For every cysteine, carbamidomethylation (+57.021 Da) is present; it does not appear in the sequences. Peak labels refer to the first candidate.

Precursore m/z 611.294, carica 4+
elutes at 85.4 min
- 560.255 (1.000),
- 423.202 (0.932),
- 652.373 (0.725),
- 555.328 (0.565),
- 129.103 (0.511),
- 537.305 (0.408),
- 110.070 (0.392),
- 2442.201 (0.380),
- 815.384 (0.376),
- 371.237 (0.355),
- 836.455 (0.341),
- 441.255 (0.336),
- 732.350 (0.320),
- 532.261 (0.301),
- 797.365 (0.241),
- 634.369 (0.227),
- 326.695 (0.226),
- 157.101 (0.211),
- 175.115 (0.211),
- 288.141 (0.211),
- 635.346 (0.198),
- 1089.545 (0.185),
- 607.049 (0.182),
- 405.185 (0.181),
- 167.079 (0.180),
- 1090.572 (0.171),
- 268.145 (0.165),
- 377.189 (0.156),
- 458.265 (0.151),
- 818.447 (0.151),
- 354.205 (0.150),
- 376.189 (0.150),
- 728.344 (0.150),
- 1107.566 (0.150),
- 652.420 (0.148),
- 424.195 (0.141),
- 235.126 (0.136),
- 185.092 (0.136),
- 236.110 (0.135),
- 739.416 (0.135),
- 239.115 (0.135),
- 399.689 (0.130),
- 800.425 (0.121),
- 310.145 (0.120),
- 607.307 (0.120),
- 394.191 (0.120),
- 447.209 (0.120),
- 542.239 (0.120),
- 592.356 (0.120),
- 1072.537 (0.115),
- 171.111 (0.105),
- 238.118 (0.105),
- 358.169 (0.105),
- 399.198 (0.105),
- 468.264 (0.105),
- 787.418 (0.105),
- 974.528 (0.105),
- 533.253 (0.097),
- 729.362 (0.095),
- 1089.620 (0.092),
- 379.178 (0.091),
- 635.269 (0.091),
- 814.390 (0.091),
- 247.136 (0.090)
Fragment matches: y3 +PVR = 371.237; y4 +S = 458.265; y5 +P = 555.328; y6 +P = 652.373; y6²⁺ = 326.695; y7 +S = 739.416; y8 +P = 836.455; y16²⁺ = 814.390; b2 +(+42.01)-AA = 185.092; b4 +TH = 423.202; b5 +H = 560.255; b7 +PA = 728.344; b8 +S = 815.384; y5-H2O = 537.305; y6-H2O = 634.369; y6-NH3 = 635.346; y8-H2O = 818.447; b2-H2O = 167.079; b4-H2O = 405.185; b5-H2O = 542.239; b8-H2O = 797.365; a5 = 532.261; precursor-NH3⁴⁺ = 607.049; int TH = 239.115; int ATHH = 447.209; immonium H = 110.070
Candidates, best first:
1. (+42.01)-AATHHPASPTGGKPSS(+79.97)PSPPSPVR (uncertain)
2. (+42.01)-AATHHPASPT(+79.97)GGKPSSPSPPSPVR (outside chance)
3. (+42.01)-AATHHPASPTGGKPS(+79.97)SPSPPSPVR (outside chance)
The site of the modification is ambiguous.

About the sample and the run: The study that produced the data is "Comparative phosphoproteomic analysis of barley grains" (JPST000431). The sample: organism: Hordeum vulgare; material: seed embryo; extract: phosphopeptide enrichment (HAMMOC). Digestion enzyme: trypsin. Mass spectrometer used: TripleTOF 5600.